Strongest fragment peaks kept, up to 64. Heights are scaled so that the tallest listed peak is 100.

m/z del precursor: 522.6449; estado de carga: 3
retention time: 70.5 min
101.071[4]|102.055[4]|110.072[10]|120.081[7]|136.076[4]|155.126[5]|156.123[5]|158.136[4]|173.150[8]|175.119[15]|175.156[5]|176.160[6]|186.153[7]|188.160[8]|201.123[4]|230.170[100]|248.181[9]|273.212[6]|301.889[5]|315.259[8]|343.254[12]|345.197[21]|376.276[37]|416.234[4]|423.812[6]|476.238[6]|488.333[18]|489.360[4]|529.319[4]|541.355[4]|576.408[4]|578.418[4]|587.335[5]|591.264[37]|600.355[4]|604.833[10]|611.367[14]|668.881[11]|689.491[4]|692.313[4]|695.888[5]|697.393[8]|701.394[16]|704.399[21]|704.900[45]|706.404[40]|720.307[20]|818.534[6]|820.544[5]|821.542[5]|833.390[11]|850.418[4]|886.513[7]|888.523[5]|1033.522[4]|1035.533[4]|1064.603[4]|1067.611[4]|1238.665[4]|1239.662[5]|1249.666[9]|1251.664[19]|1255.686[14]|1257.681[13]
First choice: [+229.1629]-DMDELK[+229.1629]K[+229.1629] [0.99]
Modified residues: a TMT 6/10/11-plex tag on the N-terminus, a TMT 6/10/11-plex tag on K6 and a TMT 6/10/11-plex tag on K7 | Chemical formula: C60[13C]12H123N12[15N]3O20S | Calculated monoisotopic mass: 1564.9103 Da | Error: +1.6 ppm | Taxon: Mus musculus | Precursor neutral mass: 1564.913 Da
Matched peaks: 376.276 -> y1+; 423.812 -> y3++; 488.333 -> y4++; 611.367 -> y6++; 345.197 -> b1+; 476.238 -> b2+; 591.264 -> b3+; 720.307 -> b4+; 833.390 -> b5+; 692.313 -> a4+; 102.055 -> immonium E; 230.170 -> intact tag

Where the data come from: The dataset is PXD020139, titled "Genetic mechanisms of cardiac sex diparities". Source species: Mus musculus. Hearts lysed with or without subcellular fractionation, reduced (TCEP), alkylated (CAM), methanol/chloroform precipitated, trypsin digested, TMT 10-plex labelled (adult) or label-free (e9.5), StageTip or high-pH reversed-phase fractionated into 10 fractions, LC-MS/MS on Q Exactive HF. Recorded for this sample: material: heart; mixed conditions: sexes and strains or genotypes in one TMT set; fraction: 3. Digestion: trypsin. Instrument: Q Exactive HF, HCD.